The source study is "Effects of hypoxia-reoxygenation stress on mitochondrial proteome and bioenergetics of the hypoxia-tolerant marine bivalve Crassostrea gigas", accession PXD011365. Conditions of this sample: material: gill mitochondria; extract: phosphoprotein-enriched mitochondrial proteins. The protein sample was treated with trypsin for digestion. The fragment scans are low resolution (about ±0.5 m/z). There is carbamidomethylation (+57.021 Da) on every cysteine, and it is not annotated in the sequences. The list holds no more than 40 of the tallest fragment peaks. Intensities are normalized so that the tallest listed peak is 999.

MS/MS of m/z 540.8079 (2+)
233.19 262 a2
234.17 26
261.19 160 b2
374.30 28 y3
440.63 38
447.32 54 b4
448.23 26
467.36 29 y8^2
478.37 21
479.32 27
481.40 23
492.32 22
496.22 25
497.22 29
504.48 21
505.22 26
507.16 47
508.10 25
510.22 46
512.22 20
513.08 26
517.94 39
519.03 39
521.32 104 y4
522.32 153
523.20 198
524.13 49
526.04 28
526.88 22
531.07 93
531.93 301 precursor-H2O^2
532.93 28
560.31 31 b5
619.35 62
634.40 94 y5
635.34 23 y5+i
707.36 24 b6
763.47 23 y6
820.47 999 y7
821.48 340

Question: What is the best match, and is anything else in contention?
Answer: FIGELFNLK
ID confidence: near certain, 99%

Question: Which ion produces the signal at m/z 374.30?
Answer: m/z 374.30 is labelled y3, which refers to the last 3 residues (NLK), charge 1+.

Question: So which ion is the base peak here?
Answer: m/z 820.47 corresponds to y7, i.e. the last 7 residues (GELFNLK), charge 1+.

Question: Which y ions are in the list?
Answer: y3, y4, y5, y6, y7 and y8.